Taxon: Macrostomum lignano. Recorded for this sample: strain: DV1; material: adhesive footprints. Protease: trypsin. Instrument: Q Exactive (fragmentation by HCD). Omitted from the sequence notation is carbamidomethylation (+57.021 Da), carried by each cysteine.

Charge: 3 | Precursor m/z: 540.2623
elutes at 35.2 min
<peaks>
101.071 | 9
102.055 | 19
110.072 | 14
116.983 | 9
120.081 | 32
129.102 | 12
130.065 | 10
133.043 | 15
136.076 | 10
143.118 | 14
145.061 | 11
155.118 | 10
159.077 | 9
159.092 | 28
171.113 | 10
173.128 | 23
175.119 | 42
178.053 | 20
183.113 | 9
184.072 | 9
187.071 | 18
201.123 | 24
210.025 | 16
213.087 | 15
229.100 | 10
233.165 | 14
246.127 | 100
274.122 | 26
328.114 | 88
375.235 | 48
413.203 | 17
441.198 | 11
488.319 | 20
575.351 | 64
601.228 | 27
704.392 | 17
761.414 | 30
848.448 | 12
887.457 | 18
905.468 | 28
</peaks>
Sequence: CLPDDIGSGESISIR
Assignment confidence: 99%
Lower-ranked matches: none close
Mods: only the fixed ones
Elemental formula: C66H111N19O26S
Explained intensity: 76%
Precursor neutral mass: 1617.765 Da
Peak identities: 102.055 (E immonium), 133.043 (a1), 143.118 (internal-IG-CO), 145.061 (internal-GS), 159.077 (internal-GE-CO), 171.113 (internal-IG), 173.128 (internal-SI-CO), 175.119 (y1), 183.113 (internal-SI-H2O), 187.071 (internal-GE), 201.123 (internal-SI), 213.087 (internal-PD), 246.127 (a2), 274.122 (b2), 328.114 (internal-PDD), 375.235 (y3), 441.198 (internal-LPDD), 488.319 (y4), 575.351 (y5), 601.228 (b5), 704.392 (y6), 761.414 (y7), 848.448 (y8), 887.457 (y9-H2O), 905.468 (y9)